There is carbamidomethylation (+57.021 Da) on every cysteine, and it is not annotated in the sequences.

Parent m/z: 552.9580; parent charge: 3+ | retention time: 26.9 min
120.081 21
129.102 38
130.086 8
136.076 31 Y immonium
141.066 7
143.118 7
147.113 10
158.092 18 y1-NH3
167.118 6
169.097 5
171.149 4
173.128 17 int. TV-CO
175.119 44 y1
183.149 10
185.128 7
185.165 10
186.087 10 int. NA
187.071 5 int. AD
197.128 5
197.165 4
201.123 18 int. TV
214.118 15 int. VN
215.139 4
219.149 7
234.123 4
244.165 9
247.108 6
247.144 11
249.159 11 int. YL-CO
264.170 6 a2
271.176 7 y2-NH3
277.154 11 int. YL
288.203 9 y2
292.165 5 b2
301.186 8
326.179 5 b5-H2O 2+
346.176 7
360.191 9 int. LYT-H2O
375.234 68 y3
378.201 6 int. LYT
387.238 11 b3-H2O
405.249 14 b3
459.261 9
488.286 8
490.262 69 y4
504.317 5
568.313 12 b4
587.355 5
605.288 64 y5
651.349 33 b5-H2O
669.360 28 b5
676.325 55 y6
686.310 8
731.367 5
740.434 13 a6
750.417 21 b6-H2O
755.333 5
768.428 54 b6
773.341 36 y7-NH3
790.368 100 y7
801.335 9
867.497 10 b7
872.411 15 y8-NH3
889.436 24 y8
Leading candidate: KYLYTVVNADDSLR
Confidence: very strong
Modifications: none; Formula: C74H117N19O24; Monoisotopic mass: 1655.8519 Da; Backbone bonds with an ion: 12 of 13; Precursor neutral mass: 1655.852 Da; Order not shown by the fragments: K1-Y2

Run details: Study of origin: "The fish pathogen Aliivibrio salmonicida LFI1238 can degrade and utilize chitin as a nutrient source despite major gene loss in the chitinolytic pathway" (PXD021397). The sample analysed here came from Aliivibrio salmonicida LFI1238. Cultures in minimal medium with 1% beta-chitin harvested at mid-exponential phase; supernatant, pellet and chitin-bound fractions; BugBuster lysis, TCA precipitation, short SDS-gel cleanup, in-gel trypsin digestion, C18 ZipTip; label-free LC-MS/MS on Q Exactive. Sample details: strain: LFI1238; medium: minimal medium with 1% beta-chitin as sole carbon source; time: mid-exponential phase. Proteolysis: trypsin. Mass spectrometer Q Exactive, fragmentation HCD.